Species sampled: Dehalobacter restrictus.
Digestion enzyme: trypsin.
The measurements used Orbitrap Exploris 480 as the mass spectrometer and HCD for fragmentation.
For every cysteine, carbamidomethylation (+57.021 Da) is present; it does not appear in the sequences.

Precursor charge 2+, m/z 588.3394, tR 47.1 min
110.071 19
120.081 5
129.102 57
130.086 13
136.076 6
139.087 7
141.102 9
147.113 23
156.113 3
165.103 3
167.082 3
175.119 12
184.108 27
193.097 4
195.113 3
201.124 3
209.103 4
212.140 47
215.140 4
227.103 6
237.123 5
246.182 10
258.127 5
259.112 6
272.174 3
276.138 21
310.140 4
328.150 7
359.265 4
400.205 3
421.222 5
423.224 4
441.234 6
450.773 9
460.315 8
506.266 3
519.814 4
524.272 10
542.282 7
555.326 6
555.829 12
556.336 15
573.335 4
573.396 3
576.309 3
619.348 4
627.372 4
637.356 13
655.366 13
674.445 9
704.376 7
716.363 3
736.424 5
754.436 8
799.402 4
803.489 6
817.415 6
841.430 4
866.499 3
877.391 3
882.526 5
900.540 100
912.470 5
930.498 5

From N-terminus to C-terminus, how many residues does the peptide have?
Residue count: 10.

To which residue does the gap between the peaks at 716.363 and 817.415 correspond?
They sit 101.052 apart, and that matches threonine (T) (residue mass 101.048).

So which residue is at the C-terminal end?
K = lysine.

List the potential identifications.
{"M(ox)KPETLTLVK": "99%"}

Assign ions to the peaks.
y1+ = 147.113, y2+ = 246.182, y3+ = 359.265, y4+ = 460.315, y5+ = 573.396, y6+ = 674.445, y7+ = 803.489, y8+ = 900.540, y8++ = 450.773, b2+ = 276.138, b6+ = 716.363, b7+ = 817.415, b8+ = 930.498, y1-H2O+ = 129.102, y1-NH3+ = 130.086, y8-H2O+ = 882.526, b2-CH4SO+ = 212.140, b2-H2O+ = 258.127, b2-NH3+ = 259.112, b7-H2O+ = 799.402, b7-H2O++ = 400.205, b8-CH4SO+ = 866.499, precursor-CH4SO++ = 556.336, internal PET-H2O = 310.140, internal PET = 328.150, internal PETL = 441.234, internal PETLT = 542.282, internal PETLTL = 655.366

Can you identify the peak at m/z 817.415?
The peak at m/z 817.415 belongs to b7+, i.e. the first 7 residues (MKPETLT), charge 1+.

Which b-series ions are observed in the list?
b2, b6, b7 and b8.